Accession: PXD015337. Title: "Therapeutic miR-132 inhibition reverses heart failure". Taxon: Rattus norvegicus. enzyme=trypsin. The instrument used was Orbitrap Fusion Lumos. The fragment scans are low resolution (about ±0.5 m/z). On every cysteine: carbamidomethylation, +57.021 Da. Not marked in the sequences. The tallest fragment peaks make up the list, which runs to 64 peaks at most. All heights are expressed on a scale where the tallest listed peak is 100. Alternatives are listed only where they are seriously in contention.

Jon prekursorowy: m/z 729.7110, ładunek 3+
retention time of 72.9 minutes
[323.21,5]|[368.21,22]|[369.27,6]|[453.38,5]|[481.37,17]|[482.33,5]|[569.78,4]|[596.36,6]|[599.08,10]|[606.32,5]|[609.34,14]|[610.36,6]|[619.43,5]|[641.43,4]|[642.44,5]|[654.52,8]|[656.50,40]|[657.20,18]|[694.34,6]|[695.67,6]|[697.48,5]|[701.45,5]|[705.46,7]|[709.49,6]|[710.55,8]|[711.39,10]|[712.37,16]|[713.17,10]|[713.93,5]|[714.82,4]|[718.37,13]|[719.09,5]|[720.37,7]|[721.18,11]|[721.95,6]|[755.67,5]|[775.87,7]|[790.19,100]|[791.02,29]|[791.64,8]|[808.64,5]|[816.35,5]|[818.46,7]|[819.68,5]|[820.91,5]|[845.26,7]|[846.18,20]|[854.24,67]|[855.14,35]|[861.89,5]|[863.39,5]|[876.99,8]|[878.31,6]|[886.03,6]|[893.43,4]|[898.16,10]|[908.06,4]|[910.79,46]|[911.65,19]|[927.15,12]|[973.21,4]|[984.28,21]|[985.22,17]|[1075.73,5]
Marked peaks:
y8 863.39
y12++ 641.43
y15++ +PTV 790.19
y16++ +Q 854.24
y17++ +I 910.79
y18++ +F 984.28
y18+++ 656.50
b3 +GYF 368.21
b4 +I 481.37
b5 +Q 609.34
b3 iso1 369.27
b4 iso1 482.33
b5 iso1 610.36
What it could be:
  GYFIQPTVFGDVKDGMTIAK (confidence 90%)
Modifications: none
Molecular formula: C101H155N23O29S
Monoisotopic mass: 2186.1082 Da
Error: +1.4 ppm
Cleavages seen: 6 of 19
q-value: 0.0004
Source protein: Aldehyde dehydrogenase, mitochondrial (Aldh2, P11884)
Protein's organism: Rattus norvegicus
Residues whose order the peaks leave open: G1-Y2, P6-V8, F9-V12, K13-K20